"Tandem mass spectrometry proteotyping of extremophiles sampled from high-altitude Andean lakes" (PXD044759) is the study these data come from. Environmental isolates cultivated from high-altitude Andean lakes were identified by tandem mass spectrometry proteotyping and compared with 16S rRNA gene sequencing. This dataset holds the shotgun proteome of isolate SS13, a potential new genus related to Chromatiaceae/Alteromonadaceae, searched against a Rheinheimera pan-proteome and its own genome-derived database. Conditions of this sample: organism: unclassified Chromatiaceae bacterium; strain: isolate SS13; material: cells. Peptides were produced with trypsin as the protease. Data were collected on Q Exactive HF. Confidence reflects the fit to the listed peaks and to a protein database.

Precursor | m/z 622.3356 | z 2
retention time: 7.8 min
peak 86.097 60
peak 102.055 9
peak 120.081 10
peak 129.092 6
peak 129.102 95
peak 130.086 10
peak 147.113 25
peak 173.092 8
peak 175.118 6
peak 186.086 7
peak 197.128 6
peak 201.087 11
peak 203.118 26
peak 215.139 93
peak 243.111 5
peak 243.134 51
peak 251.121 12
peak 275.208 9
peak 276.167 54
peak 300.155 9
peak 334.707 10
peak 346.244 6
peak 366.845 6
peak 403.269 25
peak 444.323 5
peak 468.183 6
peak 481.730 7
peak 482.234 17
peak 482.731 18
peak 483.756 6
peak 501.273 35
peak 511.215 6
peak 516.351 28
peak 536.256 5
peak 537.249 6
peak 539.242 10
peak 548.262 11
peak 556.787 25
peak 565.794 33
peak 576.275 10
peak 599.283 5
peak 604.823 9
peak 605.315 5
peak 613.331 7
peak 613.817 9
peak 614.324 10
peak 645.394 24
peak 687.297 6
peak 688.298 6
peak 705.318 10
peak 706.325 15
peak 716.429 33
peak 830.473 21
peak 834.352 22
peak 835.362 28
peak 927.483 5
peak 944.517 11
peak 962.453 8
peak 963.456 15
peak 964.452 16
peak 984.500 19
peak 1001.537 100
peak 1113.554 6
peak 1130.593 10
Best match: LEGNNAELGAKK [firm, 99%]
Modifications: none; Elemental formula: C52H90N16O19; Calculated mass: 1242.6568 Da; Precursor neutral mass: 1242.657 Da; Residues whose order the peaks leave open: none
Identified fragments: 86.097 (imm L/I), 102.055 (imm E), 129.102 (y1-18), 130.086 (y1-17), 147.113 (y1), 173.092 (int. AE-28), 186.086 (int. NA), 201.087 (int. AE), 215.139 (a2), 243.134 (b2), 275.208 (y2), 300.155 (b3), 346.244 (y3), 403.269 (y4), 501.273 (y10(2+)), 511.215 (b5-17), 516.351 (y5), 556.787 (y11-18(2+)), 565.794 (y11(2+)), 599.283 (b6), 613.331 (precursor-18(2+)), 613.817 (precursor-17(2+)), 614.324 (precursor-17(2+) iso1), 645.394 (y6), 716.429 (y7), 830.473 (y8), 927.483 (y9-17), 944.517 (y9), 1001.537 (y10), 1113.554 (y11-17)